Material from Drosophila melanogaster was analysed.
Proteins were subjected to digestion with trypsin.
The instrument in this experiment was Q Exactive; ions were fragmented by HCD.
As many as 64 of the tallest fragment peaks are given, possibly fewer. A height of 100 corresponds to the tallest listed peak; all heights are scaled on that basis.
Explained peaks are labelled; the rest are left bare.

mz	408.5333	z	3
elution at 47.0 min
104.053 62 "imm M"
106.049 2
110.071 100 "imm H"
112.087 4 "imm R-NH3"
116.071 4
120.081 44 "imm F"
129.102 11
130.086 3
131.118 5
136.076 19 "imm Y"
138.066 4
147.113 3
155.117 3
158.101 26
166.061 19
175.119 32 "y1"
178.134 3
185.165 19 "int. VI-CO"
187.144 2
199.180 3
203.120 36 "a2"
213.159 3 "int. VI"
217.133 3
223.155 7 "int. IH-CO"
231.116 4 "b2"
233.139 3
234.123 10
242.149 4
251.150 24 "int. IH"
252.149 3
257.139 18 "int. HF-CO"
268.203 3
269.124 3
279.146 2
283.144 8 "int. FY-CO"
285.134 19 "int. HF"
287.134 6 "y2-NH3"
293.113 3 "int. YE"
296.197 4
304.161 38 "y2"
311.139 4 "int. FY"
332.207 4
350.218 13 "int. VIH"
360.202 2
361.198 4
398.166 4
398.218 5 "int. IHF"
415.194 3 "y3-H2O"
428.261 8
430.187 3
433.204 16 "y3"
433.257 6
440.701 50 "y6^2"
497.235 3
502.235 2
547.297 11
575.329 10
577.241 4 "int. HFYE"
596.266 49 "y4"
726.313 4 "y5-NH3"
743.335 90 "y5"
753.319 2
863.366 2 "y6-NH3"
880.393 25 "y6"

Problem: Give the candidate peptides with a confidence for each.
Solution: MVIHFYEER [0.99]

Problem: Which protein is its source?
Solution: Heterochromatin protein 1 (Su(var)205, P05205), residues 189 to 197.

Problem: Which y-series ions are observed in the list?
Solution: y1, y2, y3, y4, y5 and y6.

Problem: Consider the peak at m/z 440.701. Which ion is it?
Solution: m/z 440.701 is due to y6^2, that is, the last 6 residues (HFYEER), charge 2+.

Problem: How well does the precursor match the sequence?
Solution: The theoretical value, m/z 408.5341, yields a relative error of -2.0 ppm.